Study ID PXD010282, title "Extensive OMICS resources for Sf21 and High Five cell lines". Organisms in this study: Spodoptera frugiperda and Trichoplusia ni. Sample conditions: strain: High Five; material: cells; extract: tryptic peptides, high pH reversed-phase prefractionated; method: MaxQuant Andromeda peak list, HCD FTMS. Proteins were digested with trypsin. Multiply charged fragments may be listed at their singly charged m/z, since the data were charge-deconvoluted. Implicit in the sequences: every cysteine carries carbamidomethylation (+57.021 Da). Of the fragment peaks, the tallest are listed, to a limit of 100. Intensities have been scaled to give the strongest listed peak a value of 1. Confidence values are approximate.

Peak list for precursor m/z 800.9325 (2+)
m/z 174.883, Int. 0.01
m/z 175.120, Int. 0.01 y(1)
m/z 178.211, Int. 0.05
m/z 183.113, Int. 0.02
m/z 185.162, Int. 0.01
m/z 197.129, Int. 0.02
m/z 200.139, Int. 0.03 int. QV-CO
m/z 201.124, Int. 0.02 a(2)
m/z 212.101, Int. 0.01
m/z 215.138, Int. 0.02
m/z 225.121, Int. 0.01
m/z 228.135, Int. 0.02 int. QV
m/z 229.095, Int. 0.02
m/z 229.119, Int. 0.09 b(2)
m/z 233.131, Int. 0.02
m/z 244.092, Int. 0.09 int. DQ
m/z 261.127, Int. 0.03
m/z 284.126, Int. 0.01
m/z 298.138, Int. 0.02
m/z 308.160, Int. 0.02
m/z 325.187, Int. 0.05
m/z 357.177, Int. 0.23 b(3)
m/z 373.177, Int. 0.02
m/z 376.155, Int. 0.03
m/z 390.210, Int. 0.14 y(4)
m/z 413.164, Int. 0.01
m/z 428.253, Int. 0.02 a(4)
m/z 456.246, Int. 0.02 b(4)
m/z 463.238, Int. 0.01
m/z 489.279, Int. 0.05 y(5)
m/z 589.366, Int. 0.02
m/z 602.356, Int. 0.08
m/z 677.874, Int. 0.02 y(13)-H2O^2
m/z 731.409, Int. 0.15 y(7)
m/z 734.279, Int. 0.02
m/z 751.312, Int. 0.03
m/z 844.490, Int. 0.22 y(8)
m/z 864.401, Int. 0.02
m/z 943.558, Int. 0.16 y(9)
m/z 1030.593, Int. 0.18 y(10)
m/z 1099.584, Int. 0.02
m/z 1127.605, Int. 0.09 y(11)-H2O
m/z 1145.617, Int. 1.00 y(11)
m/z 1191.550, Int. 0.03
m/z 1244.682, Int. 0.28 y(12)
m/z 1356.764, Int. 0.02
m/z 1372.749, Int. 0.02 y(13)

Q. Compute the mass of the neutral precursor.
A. First m/z − 1.00728, then × 2: 1599.850 Da.

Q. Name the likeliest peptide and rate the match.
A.
- IDQVN(+0.98)SVLELVGSAR (0.99)

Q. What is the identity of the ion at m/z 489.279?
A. The peak at m/z 489.279 is y(5): the last 5 residues (VGSAR), charge 1+.